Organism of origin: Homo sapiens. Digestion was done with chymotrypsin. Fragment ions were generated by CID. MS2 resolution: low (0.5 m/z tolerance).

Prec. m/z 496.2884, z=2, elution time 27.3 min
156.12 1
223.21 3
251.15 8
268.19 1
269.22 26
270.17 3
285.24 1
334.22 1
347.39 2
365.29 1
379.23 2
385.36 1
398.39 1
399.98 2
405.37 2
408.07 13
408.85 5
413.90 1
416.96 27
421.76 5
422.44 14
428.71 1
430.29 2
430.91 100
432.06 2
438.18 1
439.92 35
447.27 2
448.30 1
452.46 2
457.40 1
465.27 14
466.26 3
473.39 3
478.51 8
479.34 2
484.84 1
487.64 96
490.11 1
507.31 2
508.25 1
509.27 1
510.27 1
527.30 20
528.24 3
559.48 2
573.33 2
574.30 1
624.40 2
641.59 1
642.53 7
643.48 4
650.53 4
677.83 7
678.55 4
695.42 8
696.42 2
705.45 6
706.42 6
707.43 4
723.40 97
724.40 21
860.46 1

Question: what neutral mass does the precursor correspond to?
Evaluating 2 × (m/z − 1.00728) gives 990.562 Da.

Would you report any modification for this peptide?
No.

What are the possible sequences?
QRLEPVHL
Conf.: firm

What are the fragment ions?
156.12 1 unassigned
223.21 3 unassigned
251.15 8 y2-H2O
268.19 1 unassigned
269.22 26 y2
270.17 3 unassigned
285.24 1 unassigned
334.22 1 unassigned
347.39 2 unassigned
365.29 1 unassigned
379.23 2 unassigned
385.36 1 unassigned
398.39 1 unassigned
399.98 2 unassigned
405.37 2 unassigned
408.07 13 unassigned
408.85 5 unassigned
413.90 1 unassigned
416.96 27 unassigned
421.76 5 unassigned
422.44 14 unassigned
428.71 1 unassigned
430.29 2 unassigned
430.91 100 b7++
432.06 2 unassigned
438.18 1 unassigned
439.92 35 unassigned
447.27 2 unassigned
448.30 1 unassigned
452.46 2 unassigned
457.40 1 unassigned
465.27 14 y4
466.26 3 y4 isotope
473.39 3 unassigned
478.51 8 unassigned
479.34 2 unassigned
484.84 1 unassigned
487.64 96 parent-H2O++
490.11 1 unassigned
507.31 2 unassigned
508.25 1 unassigned
509.27 1 unassigned
510.27 1 unassigned
527.30 20 b4
528.24 3 b4 isotope
559.48 2 unassigned
573.33 2 unassigned
574.30 1 unassigned
624.40 2 unassigned
641.59 1 unassigned
642.53 7 unassigned
643.48 4 unassigned
650.53 4 unassigned
677.83 7 unassigned
678.55 4 unassigned
695.42 8 a6
696.42 2 unassigned
705.45 6 b6-H2O
706.42 6 b6-NH3
707.43 4 unassigned
723.40 97 b6
724.40 21 b6 isotope
860.46 1 unassigned

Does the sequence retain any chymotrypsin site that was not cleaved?
Cleavage did not occur after L3; the total is 1.

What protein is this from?
N-acetylmuramoyl-L-alanine amidase (PGLYRP2, Q96PD5), residues 344 to 351.

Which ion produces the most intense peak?
At m/z 430.91 the ion is b7++, which denotes the first 7 residues (QRLEPVH), charge 2+.